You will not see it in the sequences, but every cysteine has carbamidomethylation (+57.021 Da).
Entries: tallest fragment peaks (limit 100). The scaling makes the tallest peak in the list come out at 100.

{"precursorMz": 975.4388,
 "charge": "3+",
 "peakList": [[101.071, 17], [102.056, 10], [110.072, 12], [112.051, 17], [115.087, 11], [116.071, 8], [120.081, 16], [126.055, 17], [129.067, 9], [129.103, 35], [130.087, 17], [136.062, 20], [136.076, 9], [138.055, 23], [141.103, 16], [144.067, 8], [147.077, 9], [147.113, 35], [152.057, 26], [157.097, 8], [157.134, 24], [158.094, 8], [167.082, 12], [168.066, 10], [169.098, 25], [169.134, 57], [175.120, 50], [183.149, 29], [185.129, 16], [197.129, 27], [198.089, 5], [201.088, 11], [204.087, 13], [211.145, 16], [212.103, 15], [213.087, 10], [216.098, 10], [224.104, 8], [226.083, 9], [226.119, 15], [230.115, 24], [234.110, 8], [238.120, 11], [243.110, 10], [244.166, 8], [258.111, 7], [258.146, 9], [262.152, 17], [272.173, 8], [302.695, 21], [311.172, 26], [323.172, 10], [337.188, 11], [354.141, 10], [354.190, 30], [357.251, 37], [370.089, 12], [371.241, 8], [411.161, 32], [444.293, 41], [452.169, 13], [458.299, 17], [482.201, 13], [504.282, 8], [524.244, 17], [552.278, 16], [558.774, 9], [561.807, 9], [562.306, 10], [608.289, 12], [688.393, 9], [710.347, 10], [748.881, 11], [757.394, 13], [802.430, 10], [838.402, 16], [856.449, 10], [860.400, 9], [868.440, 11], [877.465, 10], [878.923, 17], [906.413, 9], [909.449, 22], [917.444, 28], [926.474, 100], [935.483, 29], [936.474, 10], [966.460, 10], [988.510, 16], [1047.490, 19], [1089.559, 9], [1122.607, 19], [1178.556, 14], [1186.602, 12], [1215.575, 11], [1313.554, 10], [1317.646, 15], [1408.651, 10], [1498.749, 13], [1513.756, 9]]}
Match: ALGTTHEQAS(+79.97)S(+79.97)PAPVNNTWNTETPIK [90%]
Mods: phosphorylation on S10 and phosphorylation on S11; Molecular formula: C119H188N34O48P2; Intensity explained: 22%; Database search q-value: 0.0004; Stretches of unproven order: A1-L2, G3-E7, S10-A13, P14-V15, T21-E22, P24-I25
Peaks accounted for: 147.113: y1, 357.251: y3, 458.299: y4, 688.393: y6, 802.430: y7, 988.510: y8, 1089.559: y9, 1317.646: y11, 1513.756: y13, 757.394: y13++, 185.129: b2, 710.347: b7, 838.402: b8, 909.449: b9, 129.103: y1-H2O, 130.087: y1-NH3, 748.881: y13-NH3++, 1313.554: b13-H3PO4, 157.134: a2, 101.071: Q immonium, 102.056: E immonium, 110.072: H immonium

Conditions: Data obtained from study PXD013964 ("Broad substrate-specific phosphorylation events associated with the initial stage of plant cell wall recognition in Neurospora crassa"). Biological source: Neurospora crassa. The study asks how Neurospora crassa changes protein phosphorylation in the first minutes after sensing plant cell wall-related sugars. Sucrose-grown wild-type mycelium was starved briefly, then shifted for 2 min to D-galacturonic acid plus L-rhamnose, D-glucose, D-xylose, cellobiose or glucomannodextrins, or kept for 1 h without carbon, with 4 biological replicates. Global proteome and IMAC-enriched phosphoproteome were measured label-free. Proteins were subjected to digestion with trypsin. Recorded on Q Exactive.